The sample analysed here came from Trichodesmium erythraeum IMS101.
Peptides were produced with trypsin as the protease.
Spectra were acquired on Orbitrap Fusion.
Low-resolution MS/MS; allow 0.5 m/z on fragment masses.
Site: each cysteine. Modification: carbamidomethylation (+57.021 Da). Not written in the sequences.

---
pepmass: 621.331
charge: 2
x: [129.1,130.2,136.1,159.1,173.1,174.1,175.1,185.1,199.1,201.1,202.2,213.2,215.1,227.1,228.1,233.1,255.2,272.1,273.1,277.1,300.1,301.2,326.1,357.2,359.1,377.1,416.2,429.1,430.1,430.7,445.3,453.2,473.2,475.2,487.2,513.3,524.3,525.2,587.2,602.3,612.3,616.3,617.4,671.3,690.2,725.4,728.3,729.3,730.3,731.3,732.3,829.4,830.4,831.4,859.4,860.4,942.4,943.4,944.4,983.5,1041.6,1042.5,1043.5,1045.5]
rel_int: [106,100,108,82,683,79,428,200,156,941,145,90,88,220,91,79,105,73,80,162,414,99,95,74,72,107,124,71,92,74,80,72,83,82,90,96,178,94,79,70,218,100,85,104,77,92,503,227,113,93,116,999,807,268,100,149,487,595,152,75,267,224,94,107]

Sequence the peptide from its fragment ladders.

Precursor record: m/z 621.331 | charge 2+ | neutral mass 1240.647 Da.

y ladder from the C-terminus, baseline water + proton = 19.018:
y1 175.1: +156.1 = R
y3 453.2: +278.1 = a gap, perhaps D + Y, or F + M, or M + M(+15.99)
y4 524.3: +71.1 = A
y5 671.3: +147.0 = F
y6 728.3: +57.0 = G
y7 829.4: +101.1 = T
y8 942.4: +113.0 = L/I
y9 1041.6: +99.2 = V
Gap between the last y ion and the whole peptide (MH+): 200.1 = a gap, perhaps A + E, or L/I + S, or T + V

In the b series, reading runs from the N-terminus and begins at a proton (1.007):
b2 201.1: +200.1 = a gap, perhaps A + E, or L/I + S, or T + V
b3 300.1: +99.0 = V

Putting the steps together: (200.1 Da)VLTGFA(278.1 Da)R. This is not a full sequence. Each L may be isoleucine.

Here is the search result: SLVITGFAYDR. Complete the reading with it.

200.1 Da is SL, whose residues add up to 200.116.
278.1 Da is YD, whose residues add up to 278.090.
The whole peptide comes to 1240.645 Da, against 1240.647 measured.

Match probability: 0.99
Fragment annotation:
- 175.1: y1+
- 453.2: y3+
- 524.3: y4+
- 671.3: y5+
- 728.3: y6+
- 829.4: y7+
- 942.4: y8+
- 1041.6: y9+
- 201.1: b2+
- 300.1: b3+
- 273.1: y2-NH3+
- 173.1: a2+
- 612.3: parent-H2O++
- 136.1: immonium Y
- 729.3: y6+ isotope
- 1042.5: y9+ isotope